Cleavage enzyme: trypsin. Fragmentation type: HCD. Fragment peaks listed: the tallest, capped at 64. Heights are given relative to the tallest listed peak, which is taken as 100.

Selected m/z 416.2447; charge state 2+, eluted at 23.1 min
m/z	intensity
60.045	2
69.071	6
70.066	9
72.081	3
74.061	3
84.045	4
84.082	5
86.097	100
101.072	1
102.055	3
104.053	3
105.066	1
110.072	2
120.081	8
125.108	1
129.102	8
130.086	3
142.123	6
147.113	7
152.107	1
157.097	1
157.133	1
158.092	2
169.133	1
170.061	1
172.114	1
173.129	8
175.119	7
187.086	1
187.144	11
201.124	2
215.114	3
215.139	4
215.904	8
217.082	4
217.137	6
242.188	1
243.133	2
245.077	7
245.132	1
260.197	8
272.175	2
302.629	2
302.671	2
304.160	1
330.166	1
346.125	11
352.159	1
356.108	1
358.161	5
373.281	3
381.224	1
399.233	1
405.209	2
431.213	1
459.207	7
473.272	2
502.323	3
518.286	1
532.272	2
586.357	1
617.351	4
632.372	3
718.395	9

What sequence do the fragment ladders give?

For precursor m/z 416.2447 and charge 2+: neutral mass 830.475 Da.

y series from the C-terminal end, starting value H2O + H+ (19.018):
y1 147.113: +128.095 = K
y2 260.197: +113.084 = L/I
y3 373.281: +113.084 = L/I
y4 502.323: +129.042 = E
y5 617.351: +115.028 = D
y6 718.395: +101.044 = T
Going from the last y ion to the whole peptide (MH+): 113.09 = L/I

The b-ion series, read from the N-terminus, with a start of 1.007 (one proton):
b2 215.139: +214.132 = a gap that fits L/I + T (order open)
b3 330.166: +115.027 = D
b4 459.207: +129.041 = E
(MH+ - H2O) less the final b ion: 354.26 = a gap that this step does not resolve

So the match is ITDELLK, and its mass works out to 830.475 Da. The ladders do not distinguish L from I.

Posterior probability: 99%
Annotation: 86.10 [Imm-L/I] | 187.14 [a2] | 346.13 [internal-TDE] | 718.40 [y6] | 260.20 [y2] | 129.10 [y1-18] | 147.11 [y1] | 245.08 [internal-DE] | 459.21 [b4] | 358.16 [internal-DEL] | 84.08 [Imm-K-17] | 215.14 [b2] | 617.35 [y5] | 217.08 [internal-TD] | 84.05 [Imm-E-18] | 130.09 [y1-17] | 373.28 [y3] | 102.06 [Imm-E] | 502.32 [y4] | 74.06 [Imm-T] | 243.13 [internal-EL] | 431.21 [a4] | 242.19 [y2-18] | 330.17 [b3]